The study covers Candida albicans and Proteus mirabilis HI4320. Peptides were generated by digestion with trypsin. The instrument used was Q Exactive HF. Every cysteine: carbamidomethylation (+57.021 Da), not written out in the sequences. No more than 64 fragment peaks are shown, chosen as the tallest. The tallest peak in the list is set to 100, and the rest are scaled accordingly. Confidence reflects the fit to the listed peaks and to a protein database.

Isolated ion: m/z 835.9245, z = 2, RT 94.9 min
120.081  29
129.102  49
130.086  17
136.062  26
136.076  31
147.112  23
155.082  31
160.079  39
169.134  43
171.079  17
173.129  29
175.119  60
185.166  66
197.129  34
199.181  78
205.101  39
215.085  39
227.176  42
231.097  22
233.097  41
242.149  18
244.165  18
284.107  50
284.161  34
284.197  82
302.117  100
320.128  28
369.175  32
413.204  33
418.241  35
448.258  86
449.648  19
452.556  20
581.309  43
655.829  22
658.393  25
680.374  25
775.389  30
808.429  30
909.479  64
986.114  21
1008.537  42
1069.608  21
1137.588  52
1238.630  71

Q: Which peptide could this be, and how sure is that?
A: MTSITEVTQVYGVSR, secure, 99%

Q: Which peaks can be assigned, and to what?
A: y1 = 175.119; y4 = 418.241; y5 = 581.309; y6 = 680.374; y7 = 808.429; y8 = 909.479; y9 = 1008.537; y10 = 1137.588; y11 = 1238.630; b2 = 233.097; b3 = 320.128; b2-H2O = 215.085; b3-H2O = 302.117; a2 = 205.101; immonium Y = 136.076

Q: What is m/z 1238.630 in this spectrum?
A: At m/z 1238.630 the ion is y11, which denotes the last 11 residues (TEVTQVYGVSR), charge 1+.